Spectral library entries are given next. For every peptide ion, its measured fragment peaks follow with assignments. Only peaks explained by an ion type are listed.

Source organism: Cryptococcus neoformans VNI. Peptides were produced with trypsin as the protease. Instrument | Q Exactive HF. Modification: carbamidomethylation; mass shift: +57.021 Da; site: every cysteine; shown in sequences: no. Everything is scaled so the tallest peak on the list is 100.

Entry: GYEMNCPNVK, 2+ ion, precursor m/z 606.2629
72.081 , 1 <imm(V)>
84.045 , 2 <imm(E-H2O)>
84.082 , 2 <imm(K-NH3)>
102.056 , 7 <imm(E)>
104.054 , 5 <imm(M)>
129.103 , 3 <y1-H2O>
130.087 , 5 <y1-NH3>
133.043 , 1 <imm(C(cam))>
136.076 , 15 <imm(Y)>
147.113 , 21 <y1>
193.098 , 100 <a2>
212.104 , 1 <internal-PN>
221.093 , 63 <b2>
233.096 , 4 <internal-EM-CO>
243.080 , 3 <internal-EM-H2O>
246.182 , 4 <y2>
261.091 , 2 <internal-EM>
275.082 , 1 <internal-NC>
293.114 , 3 <internal-YE>
311.172 , 1 <internal-PNV>
322.141 , 1 <a3>
350.135 , 29 <b3>
360.225 , 3 <y3>
366.180 , 2 <y6^2>
431.701 , 1 <y7^2>
440.252 , 1 <y4-NH3>
457.278 , 38 <y4>
481.177 , 1 <b4>
578.195 , 1 <b5-NH3>
595.222 , 1 <b5>
600.286 , 1 <y5-NH3>
617.309 , 12 <y5>
731.352 , 16 <y6>
862.392 , 8 <y7>
991.444 , 1 <y8>
Posterior probability: 0.99

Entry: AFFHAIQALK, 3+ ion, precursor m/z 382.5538
84.045 , 3 <imm(Q-NH3)>
84.081 , 14 <imm(K-NH3)>
86.097 , 59 <imm(L/I)>
101.071 , 4 <imm(Q)>
110.072 , 24 <imm(H)>
120.081 , 100 <imm(F)>
129.102 , 21 <y1-H2O>
130.086 , 16 <y1-NH3>
147.113 , 32 <y1>
191.118 , 57 <a2>
209.103 , 3 <internal-HA>
219.113 , 9 <b2>
257.139 , 7 <internal-FH-CO>
260.197 , 13 <y2>
285.134 , 28 <internal-FH>
313.186 , 5 <internal-AIQ>
331.233 , 7 <y3>
356.171 , 5 <internal-FHA>
384.224 , 5 <internal-AIQA>
390.739 , 36 <y7^2>
432.203 , 7 <internal-FFH>
442.264 , 4 <y4-NH3>
459.292 , 6 <y4>
464.273 , 16 <y8^2>
503.240 , 2 <b4>
537.808 , 13 <y9^2>
572.375 , 7 <y5>
574.277 , 2 <b5>
643.413 , 24 <y6>
780.470 , 4 <y7>
Posterior probability: 0.99

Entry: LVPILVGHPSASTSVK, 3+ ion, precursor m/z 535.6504
60.045 , 5 <imm(S)>
70.066 , 55 <imm(P)>
72.081 , 59 <imm(V)>
74.061 , 5 <y1^2>
84.081 , 6 <imm(K-NH3)>
86.097 , 90 <imm(L/I)>
110.071 , 8 <imm(H)>
129.102 , 20 <y1-H2O>
130.086 , 6 <y1-NH3>
147.113 , 18 <y1>
159.076 , 3 <internal-SA>
183.149 , 61 <internal-PI-CO>
185.165 , 100 <a2>
187.107 , 4 <internal-SV>
195.087 , 3 <internal-GH>
211.144 , 42 <internal-PI>
213.159 , 46 <b2>
228.097 , 4 <internal-SAS-H2O>
246.108 , 3 <internal-SAS>
246.180 , 3 <y2>
324.227 , 17 <internal-PIL>
388.710 , 28 <y8^2>
407.239 , 7 <internal-LVGH>
423.295 , 7 <b4>
457.241 , 4 <y9^2>
464.932 , 77 <y14^3>
480.316 , 3 <internal-PILVG>
485.751 , 5 <y10^2>
591.826 , 53 <y12^2>
617.375 , 12 <internal-PILVGH>
648.369 , 10 <y13^2>
696.894 , 35 <y14^2>
776.413 , 10 <y8>
Posterior probability: 0.99

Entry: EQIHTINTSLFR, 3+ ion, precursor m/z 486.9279
60.045 , 14 <imm(S)>
74.061 , 29 <imm(T)>
84.045 , 19 <imm(E-H2O)>
86.097 , 100 <imm(L/I)>
87.056 , 24 <imm(N)>
102.055 , 15 <a1>
110.071 , 10 <imm(H)>
120.081 , 12 <imm(F)>
171.076 , 4 <internal-TS-H2O>
173.128 , 9 <internal-SL-CO>
175.119 , 24 <y1>
188.103 , 4 <internal-NT-CO>
189.087 , 3 <internal-TS>
198.087 , 5 <internal-NT-H2O>
201.123 , 5 <internal-SL>
216.098 , 8 <internal-NT>
218.139 , 4 <y3^2>
239.113 , 5 <internal-HT>
240.097 , 31 <b2-H2O>
251.150 , 9 <internal-IH>
258.108 , 6 <b2>
305.160 , 4 <y2-NH3>
322.187 , 51 <y2>
353.181 , 7 <b3-H2O>
360.194 , 5 <y6-H2O^2>
435.270 , 71 <y3>
460.234 , 5 <b8-H2O^2>
466.240 , 5 <internal-HTIN>
490.240 , 9 <b4-H2O>
504.292 , 3 <y4-H2O>
508.251 , 3 <b4>
522.302 , 55 <y4>
544.796 , 5 <y9^2>
591.287 , 23 <b5-H2O>
592.333 , 3 <y10-H2O^2>
609.296 , 4 <b5>
623.350 , 29 <y5>
704.371 , 11 <b6-H2O>
719.380 , 6 <y6-H2O>
720.367 , 5 <y6-NH3>
737.392 , 17 <y6>
818.414 , 5 <b7-H2O>
Posterior probability: 0.99